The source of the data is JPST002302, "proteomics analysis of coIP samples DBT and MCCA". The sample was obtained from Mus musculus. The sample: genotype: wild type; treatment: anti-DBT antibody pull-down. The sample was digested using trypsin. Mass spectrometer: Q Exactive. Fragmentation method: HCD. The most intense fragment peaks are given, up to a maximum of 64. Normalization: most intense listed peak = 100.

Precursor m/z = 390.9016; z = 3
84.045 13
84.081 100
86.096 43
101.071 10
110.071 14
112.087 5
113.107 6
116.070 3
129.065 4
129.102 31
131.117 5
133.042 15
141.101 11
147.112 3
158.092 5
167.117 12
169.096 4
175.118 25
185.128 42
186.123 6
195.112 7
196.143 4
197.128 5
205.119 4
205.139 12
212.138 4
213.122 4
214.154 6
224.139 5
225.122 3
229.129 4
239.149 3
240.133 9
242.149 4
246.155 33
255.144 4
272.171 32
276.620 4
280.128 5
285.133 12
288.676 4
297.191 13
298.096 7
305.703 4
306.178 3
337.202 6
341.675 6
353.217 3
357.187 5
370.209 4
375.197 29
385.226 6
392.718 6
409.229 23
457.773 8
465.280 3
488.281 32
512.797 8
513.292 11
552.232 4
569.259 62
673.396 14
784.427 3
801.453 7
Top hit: KQIQK[+57.0215]LEAR 45%; else KQLQK[+57.0215]LEAR 45%
Leucine and isoleucine cannot be told apart here.
Measured neutral mass: 1169.683 Da
What each peak is for the leading candidate: 175.118 (y(1) +R) | 246.155 (y(2) +A) | 375.197 (y(3) +E) | 488.281 (y(4) +L) | 673.396 (y(5) +K[+57.0215]) | 337.202 (y(5)^2+) | 801.453 (y(6) +Q) | 457.773 (y(7)^2+ +I) | 158.092 (y(1)-17) | 229.129 (y(2)-17) | 357.187 (y(3)-18) | 784.427 (y(6)-17) | 392.718 (y(6)-17^2+) | 512.797 (y(8)-18^2+) | 513.292 (y(8)-17^2+) | 239.149 (b(2)-18) | 240.133 (b(2)-17) | 353.217 (b(3)-17) | 385.226 (prec-17^3+) | 370.209 (internal QIQ) | 84.045 (imm(E-18)) | 84.081 (imm(K-17)) | 86.096 (imm(L/I)) | 101.071 (imm(Q)) | 112.087 (imm(R-17))